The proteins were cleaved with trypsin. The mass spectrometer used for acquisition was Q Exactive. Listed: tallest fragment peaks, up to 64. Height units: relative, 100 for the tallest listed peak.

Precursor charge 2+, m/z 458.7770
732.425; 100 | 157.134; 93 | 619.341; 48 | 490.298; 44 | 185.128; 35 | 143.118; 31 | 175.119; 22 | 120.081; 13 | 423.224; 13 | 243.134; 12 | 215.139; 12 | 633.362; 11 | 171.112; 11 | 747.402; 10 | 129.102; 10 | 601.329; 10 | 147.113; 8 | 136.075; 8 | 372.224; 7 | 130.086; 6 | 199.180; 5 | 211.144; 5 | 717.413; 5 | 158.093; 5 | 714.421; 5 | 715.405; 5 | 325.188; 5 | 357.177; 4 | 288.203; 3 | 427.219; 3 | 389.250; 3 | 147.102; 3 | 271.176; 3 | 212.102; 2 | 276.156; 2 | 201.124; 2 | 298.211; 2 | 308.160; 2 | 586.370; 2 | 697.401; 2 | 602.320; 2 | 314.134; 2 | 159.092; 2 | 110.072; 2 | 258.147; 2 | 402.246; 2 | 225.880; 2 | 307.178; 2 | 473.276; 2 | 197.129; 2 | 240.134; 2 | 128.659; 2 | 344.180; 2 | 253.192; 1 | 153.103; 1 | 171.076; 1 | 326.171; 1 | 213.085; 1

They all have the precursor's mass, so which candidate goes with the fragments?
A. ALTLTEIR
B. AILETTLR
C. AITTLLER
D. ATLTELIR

The answer is B.

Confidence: very strong
Fragment annotation: 157.13 is a2, 158.09 is y1-NH3, 175.12 is y1, 185.13 is b2, 197.13 is int TL-H2O, 215.14 is int TL, 243.13 is int LE, 271.18 is y2-NH3, 288.20 is y2, 298.21 is b3, 326.17 is int LET-H2O, 344.18 is int LET, 372.22 is y3-NH3, 389.25 is y3, 473.28 is y4-NH3, 490.30 is y4, 601.33 is y5-H2O, 602.32 is y5-NH3, 619.34 is y5, 714.42 is y6-H2O, 715.41 is y6-NH3, 732.43 is y6